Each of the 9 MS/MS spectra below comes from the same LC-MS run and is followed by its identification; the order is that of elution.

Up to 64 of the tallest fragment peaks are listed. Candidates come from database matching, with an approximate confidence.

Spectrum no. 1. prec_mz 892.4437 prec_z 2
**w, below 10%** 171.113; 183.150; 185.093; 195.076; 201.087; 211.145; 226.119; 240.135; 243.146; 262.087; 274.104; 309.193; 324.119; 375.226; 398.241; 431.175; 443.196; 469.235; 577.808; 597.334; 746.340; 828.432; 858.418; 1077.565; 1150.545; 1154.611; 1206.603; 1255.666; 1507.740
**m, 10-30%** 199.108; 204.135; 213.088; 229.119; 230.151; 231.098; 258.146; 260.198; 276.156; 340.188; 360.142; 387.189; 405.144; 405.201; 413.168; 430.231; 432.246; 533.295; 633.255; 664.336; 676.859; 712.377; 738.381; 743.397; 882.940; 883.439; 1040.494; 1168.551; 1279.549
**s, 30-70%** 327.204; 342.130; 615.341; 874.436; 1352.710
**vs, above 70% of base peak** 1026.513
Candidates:
1) ETEAPTKPADGAPLEEK isolated at M+1, probability 99%
Observed mass: 1782.873 Da (M+1 peak)
Marked peaks: 171.113: PT-CO internal, 183.150: PL-CO internal, 199.108: PT internal, 201.087: EA internal, 211.145: PL internal, 213.088: b2-H2O, 226.119: GAP internal, 230.151: TK internal, 231.098: b2, 258.146: y2-H2O, 276.156: y2, 309.193: PTK-H2O internal, 327.204: PTK internal, 340.188: PLE internal, 342.130: b3-H2O, 360.142: b3, 387.189: y3-H2O, 398.241: APTK internal, 405.201: y3, 413.168: b4-H2O, 431.175: b4, 577.808: y11^2+, 597.334: y5-H2O, 615.341: y5, 676.859: y13^2+, 712.377: y14^2+, 743.397: y7, 858.418: y8, 882.940: prec-H2O^2+, 883.439: prec-NH3^2+, 1026.513: y10, 1040.494: b10, 1150.545: b12-H2O, 1154.611: y11, 1168.551: b12, 1255.666: y12, 1352.710: y13, 1507.740: b15

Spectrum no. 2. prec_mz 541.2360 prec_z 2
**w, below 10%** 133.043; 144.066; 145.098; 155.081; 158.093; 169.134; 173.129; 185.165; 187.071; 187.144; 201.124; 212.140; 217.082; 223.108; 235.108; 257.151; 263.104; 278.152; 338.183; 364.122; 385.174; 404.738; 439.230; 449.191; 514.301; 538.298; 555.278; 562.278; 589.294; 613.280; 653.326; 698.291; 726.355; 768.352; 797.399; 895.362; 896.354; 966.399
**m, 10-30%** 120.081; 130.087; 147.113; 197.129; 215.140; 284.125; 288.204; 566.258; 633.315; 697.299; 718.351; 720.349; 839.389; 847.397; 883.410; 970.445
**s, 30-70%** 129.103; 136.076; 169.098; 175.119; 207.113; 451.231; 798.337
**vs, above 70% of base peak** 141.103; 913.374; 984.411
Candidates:
1) PADTMDFER, probability 99%
Observed mass: 1080.457 Da
Marked peaks: 120.081: imm. F, 141.103: a2, 158.093: y1-NH3, 169.098: b2, 175.119: y1, 187.071: AD internal, 217.082: DT internal, 235.108: DF-CO internal, 263.104: DF internal, 284.125: b3, 385.174: b4, 451.231: y3, 566.258: y4, 697.299: y5, 895.362: y7-H2O, 896.354: y7-NH3, 913.374: y7, 966.399: y8-H2O, 984.411: y8

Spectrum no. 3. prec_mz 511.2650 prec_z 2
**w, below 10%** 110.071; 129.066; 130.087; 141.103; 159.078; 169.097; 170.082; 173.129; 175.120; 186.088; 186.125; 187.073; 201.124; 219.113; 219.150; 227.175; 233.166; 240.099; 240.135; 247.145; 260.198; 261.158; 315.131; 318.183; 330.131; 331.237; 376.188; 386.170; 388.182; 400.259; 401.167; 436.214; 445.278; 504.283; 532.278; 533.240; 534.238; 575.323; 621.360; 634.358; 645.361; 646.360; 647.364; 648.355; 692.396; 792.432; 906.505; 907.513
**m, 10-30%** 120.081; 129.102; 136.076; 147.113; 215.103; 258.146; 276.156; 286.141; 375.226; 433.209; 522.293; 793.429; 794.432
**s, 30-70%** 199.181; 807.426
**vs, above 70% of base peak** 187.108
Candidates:
1) N(deam)VDAVFVEK, probability 99%
Observed mass: 1020.515 Da
Marked peaks: 120.081: imm. F, 129.102: y1-H2O, 130.087: y1-NH3, 147.113: y1, 159.078: DA-CO internal, 187.073: DA internal, 187.108: a2, 215.103: b2, 219.150: VF-CO internal, 247.145: VF internal, 258.146: y2-H2O, 276.156: y2, 286.141: VDA internal, 318.183: AVF internal, 330.131: b3, 375.226: y3, 376.188: FVE internal, 401.167: b4, 433.209: DAVF internal, 504.283: y4-H2O, 522.293: y4, 621.360: y5, 692.396: y6, 807.426: y7

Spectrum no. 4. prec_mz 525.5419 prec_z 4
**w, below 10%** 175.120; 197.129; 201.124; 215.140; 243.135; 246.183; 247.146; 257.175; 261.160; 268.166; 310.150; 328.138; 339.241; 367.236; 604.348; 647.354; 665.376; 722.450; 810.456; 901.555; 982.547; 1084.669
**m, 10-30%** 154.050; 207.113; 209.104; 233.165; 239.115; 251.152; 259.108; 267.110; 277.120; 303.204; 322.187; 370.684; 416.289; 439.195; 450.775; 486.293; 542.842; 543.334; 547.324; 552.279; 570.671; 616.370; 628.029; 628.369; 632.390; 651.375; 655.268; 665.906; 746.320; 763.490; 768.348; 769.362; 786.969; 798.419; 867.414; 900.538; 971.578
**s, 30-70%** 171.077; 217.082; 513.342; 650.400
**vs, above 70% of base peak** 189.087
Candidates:
1) SEATHELVFIAHLHPLGVK isolated at M+1, probability 99%
Observed mass: 2098.138 Da (M+1 peak)
Marked peaks: 189.087: a2, 209.104: AH internal, 215.140: EL-CO internal, 217.082: b2, 233.165: FI-CO internal, 239.115: TH internal, 243.135: EL internal, 246.183: y2, 247.146: VF internal, 251.152: HL internal, 257.175: y5^2+, 261.160: FI internal, 267.110: HE internal, 268.166: PLG internal, 303.204: y3, 310.150: ATH internal, 322.187: IAH internal, 328.138: b6^2+, 367.236: PLGV internal, 416.289: y4, 439.195: EATH internal, 450.775: y8^2+, 486.293: y9^2+, 513.342: y5, 542.842: y10^2+, 570.671: y15^3+, 604.348: y16^3+, 616.370: y11^2+, 628.029: y17^3+, 628.369: y17^3+ iso1, 650.400: y6, 655.268: b6, 665.906: y12^2+, 722.450: y13^2+, 763.490: y7, 768.348: b7, 786.969: y14^2+, 867.414: b8, 900.538: y8, 971.578: y9, 1084.669: y10

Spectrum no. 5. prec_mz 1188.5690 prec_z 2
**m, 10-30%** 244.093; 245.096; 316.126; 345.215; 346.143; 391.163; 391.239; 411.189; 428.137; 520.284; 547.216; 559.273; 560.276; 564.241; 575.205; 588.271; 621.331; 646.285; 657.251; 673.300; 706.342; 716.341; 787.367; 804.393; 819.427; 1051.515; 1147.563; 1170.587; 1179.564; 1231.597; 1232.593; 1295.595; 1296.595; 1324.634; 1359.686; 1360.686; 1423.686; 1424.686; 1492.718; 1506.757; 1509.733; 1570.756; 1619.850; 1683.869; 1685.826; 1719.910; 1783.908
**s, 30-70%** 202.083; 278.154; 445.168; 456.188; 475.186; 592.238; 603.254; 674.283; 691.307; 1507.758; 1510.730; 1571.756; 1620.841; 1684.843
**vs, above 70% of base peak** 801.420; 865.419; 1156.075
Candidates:
1) NSNEFVIFKEDSVPM(ox)TEIMK isolated at M+2, probability 95%
2) NSNEFVIFKEDSVP(ox)MTEIMK isolated at M+2, probability 5%
Observed mass: 2375.123 Da (M+2 peak)
Marked peaks for the first candidate: 202.083: b2, 278.154: y2, 316.126: b3, 346.143: PM(ox)T internal, 391.163: NEF internal, 391.239: y3, 445.168: b4, 475.186: PM(ox)TE internal, 520.284: y4, 564.241: a5, 588.271: PM(ox)TEI internal, 592.238: b5, 621.331: y5, 673.300: b6-H2O, 674.283: b6-NH3, 691.307: b6, 787.367: b7-NH3, 801.420: y7-CH4SO, 804.393: b7, 865.419: y7, 1051.515: y9, 1231.597: y11-CH4SO, 1232.593: y11-CH4SO iso1, 1295.595: y11, 1296.595: y11 iso1, 1359.686: y12-CH4SO, 1360.686: y12-CH4SO iso1, 1423.686: y12, 1424.686: y12 iso1, 1506.757: y13-CH4SO, 1507.758: y13-CH4SO iso1, 1509.733: b13, 1510.730: b13 iso1, 1570.756: y13, 1571.756: y13 iso1, 1619.850: y14-CH4SO, 1620.841: y14-CH4SO iso1

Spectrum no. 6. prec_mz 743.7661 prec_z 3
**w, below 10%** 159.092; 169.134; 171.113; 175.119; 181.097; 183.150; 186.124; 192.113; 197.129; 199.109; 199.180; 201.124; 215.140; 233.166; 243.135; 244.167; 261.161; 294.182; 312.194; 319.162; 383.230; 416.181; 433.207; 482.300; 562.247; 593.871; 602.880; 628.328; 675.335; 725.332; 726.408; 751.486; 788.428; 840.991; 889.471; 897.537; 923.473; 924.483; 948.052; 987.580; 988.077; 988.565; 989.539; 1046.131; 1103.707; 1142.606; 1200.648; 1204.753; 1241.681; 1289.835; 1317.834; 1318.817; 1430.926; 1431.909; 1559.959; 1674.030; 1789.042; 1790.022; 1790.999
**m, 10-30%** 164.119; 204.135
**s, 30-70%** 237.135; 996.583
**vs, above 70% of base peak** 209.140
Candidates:
1) HVPTLAVLRPGVVTILENDGK isolated at M+1, probability 99%
Observed mass: 2228.276 Da (M+1 peak)
Marked peaks: 169.134: VP-CO internal, 171.113: AV internal, 181.097: PT-H2O internal, 186.124: y2-H2O, 197.129: VP internal, 199.109: PT internal, 201.124: VT internal, 204.135: y2, 209.140: a2, 215.140: TL internal, 237.135: b2, 243.135: LE internal, 294.182: PTL-H2O internal, 312.194: PTL internal, 319.162: y3, 383.230: PTLA internal, 416.181: y4-NH3, 433.207: y4, 482.300: PTLAV internal, 562.247: y5, 675.335: y6, 788.428: y7, 840.991: y16^2+, 889.471: y8, 897.537: y17^2+, 948.052: y18^2+, 987.580: y19-H2O^2+, 988.077: y19-NH3^2+, 996.583: y19^2+, 1046.131: y20^2+, 1241.681: y12

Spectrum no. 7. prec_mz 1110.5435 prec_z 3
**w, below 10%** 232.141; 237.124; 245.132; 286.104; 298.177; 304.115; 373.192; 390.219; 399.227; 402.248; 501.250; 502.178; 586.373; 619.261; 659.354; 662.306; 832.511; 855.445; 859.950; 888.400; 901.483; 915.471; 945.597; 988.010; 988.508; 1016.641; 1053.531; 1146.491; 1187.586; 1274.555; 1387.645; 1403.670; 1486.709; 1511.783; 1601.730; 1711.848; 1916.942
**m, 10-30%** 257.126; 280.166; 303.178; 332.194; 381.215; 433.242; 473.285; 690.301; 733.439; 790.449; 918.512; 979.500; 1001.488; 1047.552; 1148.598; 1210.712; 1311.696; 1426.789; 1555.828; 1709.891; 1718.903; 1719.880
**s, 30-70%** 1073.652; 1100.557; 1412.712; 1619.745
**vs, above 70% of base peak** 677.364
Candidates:
1) GFGYGHAPTLVSTDSEPTVTYTEQLPFTGQK isolated at M+1, probability 99%
Observed mass: 3328.609 Da (M+1 peak)
Marked peaks: 245.132: PF internal, 280.166: PTV-H2O internal, 286.104: STD-H2O internal, 298.177: PTV internal, 304.115: STD internal, 332.194: y3, 399.227: PTVT internal, 433.242: y4, 501.250: b10^2+, 619.261: b6, 659.354: y6-H2O, 662.306: a7, 677.364: y6, 690.301: b7, 790.449: y7, 855.445: y15^2+, 888.400: b9, 901.483: y8-NH3, 918.512: y8, 1001.488: b10, 1047.552: y9, 1100.557: b11, 1148.598: y10, 1187.586: b12, 1403.670: b14, 1412.712: y12, 1511.783: y13, 1601.730: b16-H2O, 1619.745: b16, 1709.891: y15

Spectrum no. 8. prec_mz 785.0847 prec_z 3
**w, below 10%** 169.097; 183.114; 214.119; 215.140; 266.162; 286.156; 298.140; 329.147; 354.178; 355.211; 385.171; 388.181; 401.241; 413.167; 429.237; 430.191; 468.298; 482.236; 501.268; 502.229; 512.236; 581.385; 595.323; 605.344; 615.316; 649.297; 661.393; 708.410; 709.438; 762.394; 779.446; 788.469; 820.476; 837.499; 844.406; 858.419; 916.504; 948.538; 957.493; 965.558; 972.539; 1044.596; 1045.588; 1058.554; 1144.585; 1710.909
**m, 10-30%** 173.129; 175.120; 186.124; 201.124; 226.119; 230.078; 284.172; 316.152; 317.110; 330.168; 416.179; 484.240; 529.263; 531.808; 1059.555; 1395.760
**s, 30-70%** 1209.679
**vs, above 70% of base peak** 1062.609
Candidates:
1) LSDNVITDVWFPQQQLLAHK isolated at M+1, probability 99%
Observed mass: 2352.232 Da (M+1 peak)
Marked peaks: 173.129: a2, 183.114: b2-H2O, 186.124: NV-CO internal, 201.124: b2, 214.119: NV internal, 215.140: IT internal, 226.119: PQ internal, 230.078: DN internal, 266.162: y2-H2O, 284.172: y2, 286.156: VW internal, 298.140: b3-H2O, 316.152: b3, 317.110: SDN internal, 329.147: DNV internal, 330.168: ITD internal, 354.178: PQQ internal, 355.211: y3, 413.167: b4-NH3, 416.179: SDNV internal, 429.237: VITD internal, 430.191: b4, 468.298: y4, 482.236: PQQQ internal, 501.268: a5, 502.229: TDVW internal, 512.236: b5-NH3, 529.263: b5, 531.808: y9^2+, 581.385: y5, 595.323: PQQQL internal, 605.344: y10^2+, 708.410: PQQQLL internal, 709.438: y6, 820.476: y7-NH3, 837.499: y7, 858.419: b8, 948.538: y8-NH3, 957.493: b9, 965.558: y8, 1045.588: y9-NH3, 1062.609: y9, 1209.679: y10, 1395.760: y11, 1710.909: y14

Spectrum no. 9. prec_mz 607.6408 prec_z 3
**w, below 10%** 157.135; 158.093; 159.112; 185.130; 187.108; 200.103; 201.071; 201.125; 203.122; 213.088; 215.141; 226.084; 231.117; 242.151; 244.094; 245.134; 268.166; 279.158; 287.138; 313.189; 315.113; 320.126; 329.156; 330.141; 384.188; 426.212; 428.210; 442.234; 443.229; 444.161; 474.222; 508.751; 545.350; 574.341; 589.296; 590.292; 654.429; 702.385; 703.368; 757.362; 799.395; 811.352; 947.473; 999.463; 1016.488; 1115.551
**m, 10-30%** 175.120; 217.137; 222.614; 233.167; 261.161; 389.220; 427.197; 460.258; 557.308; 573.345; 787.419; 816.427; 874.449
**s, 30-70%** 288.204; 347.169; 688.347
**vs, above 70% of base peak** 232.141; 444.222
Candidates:
1) FLQAIENMSVMLPN(deam)GR, probability 99%
Observed mass: 1819.901 Da
Marked peaks: 157.135: AI-CO internal, 158.093: y1-NH3, 159.112: SV-CO internal, 175.120: y1, 185.130: AI internal, 187.108: SV internal, 200.103: QA internal, 203.122: VM-CO internal, 213.088: PN(deam) internal, 217.137: ML-CO internal, 222.614: y4^2+, 226.084: EN-H2O internal, 231.117: VM internal, 232.141: y2, 233.167: a2, 242.151: LQ internal, 244.094: EN internal, 245.134: ML internal, 261.161: b2, 279.158: y5^2+, 313.189: LQA internal, 329.156: y3-H2O, 330.141: y3-NH3, 347.169: y3, 389.220: b3, 426.212: y4-H2O, 427.197: y4-NH3, 442.234: QAIE internal, 443.229: b4-NH3, 444.222: y4, 460.258: b4, 545.350: a5, 557.308: y5, 573.345: b5, 688.347: y6, 702.385: b6, 787.419: y7, 799.395: b7-NH3, 816.427: b7, 874.449: y8, 947.473: b8, 1016.488: b9-H2O, 1115.551: b10-H2O

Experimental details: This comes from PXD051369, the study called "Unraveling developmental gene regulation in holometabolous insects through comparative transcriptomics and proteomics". The sample derives from Bombyx mori. Sample details: material: whole animal; time: pupa, day 3 post-pupation; stage: pupa. The proteins had been digested by trypsin. Fragmentation was carried out by HCD, with Orbitrap Exploris 480 as the instrument.